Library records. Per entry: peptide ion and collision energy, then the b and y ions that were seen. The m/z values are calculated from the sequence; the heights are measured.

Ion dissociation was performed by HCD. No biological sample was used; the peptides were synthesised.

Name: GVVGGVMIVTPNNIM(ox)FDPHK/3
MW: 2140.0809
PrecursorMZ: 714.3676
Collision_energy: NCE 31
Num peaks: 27
147.113 25 y1
157.097 52 b2
191.116 4 y3(2+)
256.166 18 b3
284.172 14 y2
313.187 26 b4
370.208 24 b5
381.224 100 y3
469.277 11 b6
496.251 10 y4
566.266 5 y9(2+)
600.317 9 b7
614.793 80 y10(2+)
643.320 17 y5
665.316 32 y11(2+)
713.401 8 b8
771.393 8 y13(2+)
790.355 22 y6
836.913 6 y14(2+)
886.447 5 y15(2+)
903.439 10 y7
1017.482 10 y8
1131.525 9 y9
1228.578 66 y10
1329.626 29 y11
1428.694 22 y12
1541.778 4 y13

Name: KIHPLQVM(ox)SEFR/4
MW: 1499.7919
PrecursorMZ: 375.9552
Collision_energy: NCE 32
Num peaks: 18
127.087 2 b3(3+)
175.119 37 y1
190.126 2 b3(2+)
197.132 4 b5(3+)
242.186 2 b2
295.195 8 b5(2+)
322.187 100 y2
359.224 40 b6(2+)
379.245 22 b3
408.758 13 b7(2+)
451.230 19 y3
458.240 1 y11(3+)
482.276 1 b8(2+)
538.262 48 y4
589.382 15 b5
685.297 1 y5
717.441 22 b6
816.509 3 b7

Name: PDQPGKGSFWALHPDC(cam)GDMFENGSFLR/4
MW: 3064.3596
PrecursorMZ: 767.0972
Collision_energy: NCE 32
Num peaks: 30
175.119 30 y1
213.087 19 b2
288.203 13 y2
312.161 3 b6(2+)
341.146 41 b3
435.271 20 y3
485.243 5 y8(2+)
495.220 3 b5
522.303 20 y4
545.263 4 b15(3+)
550.762 3 b10(2+)
550.763 3 y9(2+)
579.325 63 y5
623.315 8 b6
655.956 27 b18(3+)
655.958 27 y17(3+)
680.336 7 b7
693.368 100 y6
711.352 12 b13(2+)
817.392 11 b15(2+)
822.410 69 y7
969.479 24 y8
983.431 84 b18(2+)
983.433 84 y17(2+)
1048.951 40 b19(2+)
1100.516 8 b10
1100.519 8 y9
1122.485 10 b20(2+)
1284.637 6 b12
1421.696 11 b13

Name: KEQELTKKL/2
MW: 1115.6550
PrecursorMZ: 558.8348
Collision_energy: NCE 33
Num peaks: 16
132.102 3 y1
258.145 12 b2
260.197 73 y2
386.203 8 b3
388.292 17 y3
489.340 13 y4
493.287 100 b8(2+)
494.787 4 y8(2+)
515.246 11 b4
602.424 9 y5
628.330 22 b5
729.378 24 b6
731.466 11 y6
857.473 82 b7
859.525 28 y7
988.567 36 y8

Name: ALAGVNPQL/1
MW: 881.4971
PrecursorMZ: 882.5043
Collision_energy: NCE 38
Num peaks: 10
132.102 2 y1
185.128 42 b2
256.166 13 b3
260.160 27 y2
313.187 35 b4
357.213 100 y3
412.255 7 b5
471.256 6 y4
526.298 3 b6
623.351 1 b7

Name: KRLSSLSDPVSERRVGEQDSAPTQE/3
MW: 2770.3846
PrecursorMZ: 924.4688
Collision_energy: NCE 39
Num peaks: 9
148.060 6 y1
276.119 11 y2
285.203 7 b2
377.167 3 y3
474.219 21 y4
736.858 7 y13(2+)
772.468 5 b7
887.495 100 b8
942.956 50 y17(2+)

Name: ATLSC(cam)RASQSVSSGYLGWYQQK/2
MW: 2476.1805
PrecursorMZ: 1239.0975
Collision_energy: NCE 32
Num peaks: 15
147.113 23 y1
275.171 37 y2
403.230 29 y3
566.293 100 y4
752.373 55 y5
809.394 64 y6
975.468 45 b9
1142.563 46 y9
1161.568 59 b11
1248.600 39 b12
1316.627 40 y11
1555.717 62 b15
1668.801 73 b16
1725.823 74 b17
1911.902 32 b18

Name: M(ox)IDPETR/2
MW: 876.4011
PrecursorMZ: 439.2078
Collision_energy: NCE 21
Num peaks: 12
175.119 4 y1
251.635 8 y4(2+)
261.127 38 b2
276.167 18 y2
309.148 2 y5(2+)
376.154 41 b3
405.209 1 y3
502.262 94 y4
602.249 4 b5
617.289 100 y5
703.297 1 b6
730.373 10 y6

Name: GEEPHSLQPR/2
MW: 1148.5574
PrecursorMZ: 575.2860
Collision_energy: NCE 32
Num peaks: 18
175.119 3 y1
187.071 21 b2
272.172 12 y2
316.114 6 b3
369.206 25 y6(2+)
400.230 8 y3
417.733 100 y7(2+)
482.254 7 y8(2+)
513.314 10 y4
546.775 2 y9(2+)
550.226 6 b5
600.346 33 y5
637.258 2 b6
737.405 14 y6
750.342 2 b7
834.458 30 y7
878.400 5 b8
963.501 3 y8